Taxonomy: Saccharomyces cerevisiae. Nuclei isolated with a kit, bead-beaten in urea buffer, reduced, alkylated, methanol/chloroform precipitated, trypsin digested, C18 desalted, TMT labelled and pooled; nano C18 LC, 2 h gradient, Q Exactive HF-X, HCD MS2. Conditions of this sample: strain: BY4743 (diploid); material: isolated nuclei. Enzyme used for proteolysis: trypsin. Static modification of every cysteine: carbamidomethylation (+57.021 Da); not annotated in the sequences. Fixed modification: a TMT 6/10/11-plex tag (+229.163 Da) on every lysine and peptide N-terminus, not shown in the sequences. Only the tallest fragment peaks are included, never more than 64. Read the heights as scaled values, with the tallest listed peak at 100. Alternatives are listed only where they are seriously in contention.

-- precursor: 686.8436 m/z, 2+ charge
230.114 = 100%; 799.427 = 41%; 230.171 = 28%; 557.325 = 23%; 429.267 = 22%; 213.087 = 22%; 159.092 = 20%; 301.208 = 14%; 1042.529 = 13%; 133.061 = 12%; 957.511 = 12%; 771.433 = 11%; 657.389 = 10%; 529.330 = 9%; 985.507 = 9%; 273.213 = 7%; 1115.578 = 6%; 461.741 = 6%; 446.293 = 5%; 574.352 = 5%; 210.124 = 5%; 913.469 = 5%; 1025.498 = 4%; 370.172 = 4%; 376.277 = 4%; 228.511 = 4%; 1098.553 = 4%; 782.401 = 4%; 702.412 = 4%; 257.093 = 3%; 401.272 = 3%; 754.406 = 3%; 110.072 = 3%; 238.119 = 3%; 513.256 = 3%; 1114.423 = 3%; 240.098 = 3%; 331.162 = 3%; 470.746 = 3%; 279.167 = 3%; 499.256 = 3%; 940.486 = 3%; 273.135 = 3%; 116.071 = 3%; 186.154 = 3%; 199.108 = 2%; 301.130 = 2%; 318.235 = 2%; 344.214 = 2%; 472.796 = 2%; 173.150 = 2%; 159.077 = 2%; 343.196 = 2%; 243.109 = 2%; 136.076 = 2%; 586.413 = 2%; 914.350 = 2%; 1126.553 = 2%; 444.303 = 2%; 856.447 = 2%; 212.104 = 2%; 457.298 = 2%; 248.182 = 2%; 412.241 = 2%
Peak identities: 230.114 (y2), 799.427 (b5), 230.171 (whole tag), 557.325 (b3), 429.267 (b2), 213.087 (y2-NH3), 159.092 (Imm-W), 301.208 (b1), 1042.529 (b7), 133.061 (y1), 957.511 (a6), 771.433 (a5), 529.330 (a3), 985.507 (b6), 273.213 (a1), 1025.498 (b7-NH3), 370.172 (y4-H2O), 782.401 (b5-NH3), 401.272 (a2), 331.162 (y3), 273.135 (NW-CO internal), 199.108 (TP internal), 301.130 (NW internal), 159.077 (GT internal), 243.109 (QN internal), 1126.553 (b8-NH3), 212.104 (y2-H2O), 412.241 (b2-NH3)
Matches:
1. AQQQNWGTPN (0.99)
Mods: only the fixed ones; Molecular formula: C56[13C]4H90N17[15N]O19; Monoisotopic mass: 1371.6734 Da; Mass error: -0.6 ppm; Matched intensity: 76%; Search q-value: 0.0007; Protein match: Eukaryotic translation initiation factor 3 subunit C (NIP1, P32497); Taxon: Saccharomyces cerevisiae; Specificity: one end was not made by the enzyme